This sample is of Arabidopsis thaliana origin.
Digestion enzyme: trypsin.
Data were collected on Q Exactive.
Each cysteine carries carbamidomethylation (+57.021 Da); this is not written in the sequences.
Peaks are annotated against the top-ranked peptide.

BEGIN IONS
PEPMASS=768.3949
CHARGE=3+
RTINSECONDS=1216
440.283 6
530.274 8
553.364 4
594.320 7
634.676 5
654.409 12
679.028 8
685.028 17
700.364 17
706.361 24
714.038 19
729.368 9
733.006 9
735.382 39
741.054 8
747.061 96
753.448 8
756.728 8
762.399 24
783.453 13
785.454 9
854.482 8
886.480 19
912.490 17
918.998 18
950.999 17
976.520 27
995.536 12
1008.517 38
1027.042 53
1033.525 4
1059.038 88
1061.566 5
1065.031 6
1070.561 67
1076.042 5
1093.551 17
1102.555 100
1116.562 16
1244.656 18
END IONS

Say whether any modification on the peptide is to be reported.
Yes, oxidation on M12.

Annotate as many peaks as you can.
[(440.283, "y3 +HKR"), (553.364, "y4 +L"), (654.409, "y5 +T"), (783.453, "y6 +E"), (912.490, "y7 +E"), (530.274, "y8 2+ +M[Oxidation]"), (594.320, "y9 2+ +K"), (785.454, "y12 2+ +RLL"), (886.480, "y14 2+ +SD"), (950.999, "y15 2+ +E"), (1008.517, "y16 2+ +D"), (1059.038, "y17 2+ +T"), (706.361, "y17 3+"), (1102.555, "y18 2+ +S"), (1116.562, "b10"), (1244.656, "b11 +K"), (1065.031, "b18 2+"), (995.536, "y8-CH4SO"), (854.482, "y14-CH4SO 2+"), (976.520, "y16-CH4SO 2+"), (1027.042, "y17-CH4SO 2+"), (1070.561, "y18-CH4SO 2+"), (1093.551, "y18-H2O 2+"), (747.061, "precursor-CH4SO 3+"), (762.399, "precursor-H2O 3+")]

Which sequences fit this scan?
VSTDESDRLLKM[Oxidation]EETLHKR
Reliability: 99%
Not ruled out: nothing close